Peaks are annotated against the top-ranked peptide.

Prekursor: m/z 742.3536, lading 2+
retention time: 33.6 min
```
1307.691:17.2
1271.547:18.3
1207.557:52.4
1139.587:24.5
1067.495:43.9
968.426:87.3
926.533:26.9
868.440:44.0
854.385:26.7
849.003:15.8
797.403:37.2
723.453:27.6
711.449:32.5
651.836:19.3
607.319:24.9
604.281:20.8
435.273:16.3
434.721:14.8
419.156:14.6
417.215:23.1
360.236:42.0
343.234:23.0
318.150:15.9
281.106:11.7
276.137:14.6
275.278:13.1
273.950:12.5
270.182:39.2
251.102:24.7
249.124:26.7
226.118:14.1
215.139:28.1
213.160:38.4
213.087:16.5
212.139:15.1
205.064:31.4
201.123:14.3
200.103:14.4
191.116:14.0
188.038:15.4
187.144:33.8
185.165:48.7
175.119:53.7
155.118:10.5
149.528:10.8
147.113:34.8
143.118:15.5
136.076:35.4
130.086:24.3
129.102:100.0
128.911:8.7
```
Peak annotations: 175.119 -> y1; 435.273 -> y3; 607.319 -> y5; 854.385 -> y7; 968.426 -> y8; 1067.495 -> y9; 1271.547 -> y11; 213.160 -> b2; 270.182 -> b3; 417.215 -> b4; 1207.557 -> y11-CH4SO; 185.165 -> a2; 318.150 -> int(LGM(ox))
Top hit: VLGM(ox)VNC(cam)SGDFLR - 0.99
Elemental formula: C62H102N18O20S2
Calculated mass: 1482.6959 Da
Precursor error: -2.2 ppm
Source protein: Endoribonuclease L-PSP (Fjoh_0668, A5FM61)
Location: 95-107
Protein's organism: Flavobacterium johnsoniae
Measured neutral mass: 1482.693 Da
Residues whose order the peaks leave open: V1-L2, C7-S8, G9-D10, F11-L12

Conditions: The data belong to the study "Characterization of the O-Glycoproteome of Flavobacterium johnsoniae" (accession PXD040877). The sample analysed here came from Flavobacterium johnsoniae UW101. Sample details: strain: UW101; extract: SDS-PAGE gel bands, trypsin digest. The sample was digested using trypsin. The peptides were measured on Orbitrap Fusion Lumos.